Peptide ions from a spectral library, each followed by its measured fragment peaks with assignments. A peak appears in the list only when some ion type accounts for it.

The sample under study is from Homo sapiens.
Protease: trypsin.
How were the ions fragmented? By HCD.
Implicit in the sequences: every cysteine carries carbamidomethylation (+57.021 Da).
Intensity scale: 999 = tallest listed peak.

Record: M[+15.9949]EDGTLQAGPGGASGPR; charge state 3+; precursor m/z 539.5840
127.09 (int. 105) [internal GP-CO]
129.07 (int. 88) [internal AG]
155.08 (int. 162) [internal GP]
175.12 (int. 86) [y1]
212.10 (int. 90) [internal GPG]
215.14 (int. 52) [internal TL]
242.15 (int. 45) [internal LQ]
277.08 (int. 84) [b2]
329.19 (int. 47) [y3]
349.68 (int. 999) [y8++]
378.19 (int. 125) [y9++]
392.11 (int. 34) [b3]
416.23 (int. 179) [y4]
449.13 (int. 38) [b4]
487.26 (int. 100) [y5]
532.17 (int. 301) [b5-H2O]
544.28 (int. 302) [y6]
550.18 (int. 270) [b5]
601.30 (int. 708) [y7]
645.25 (int. 167) [b6-H2O]
663.26 (int. 205) [b6]
698.36 (int. 973) [y8]
755.38 (int. 508) [y9]
773.31 (int. 45) [b7-H2O]
791.32 (int. 136) [b7]
826.41 (int. 437) [y10]
Assignment confidence: very strong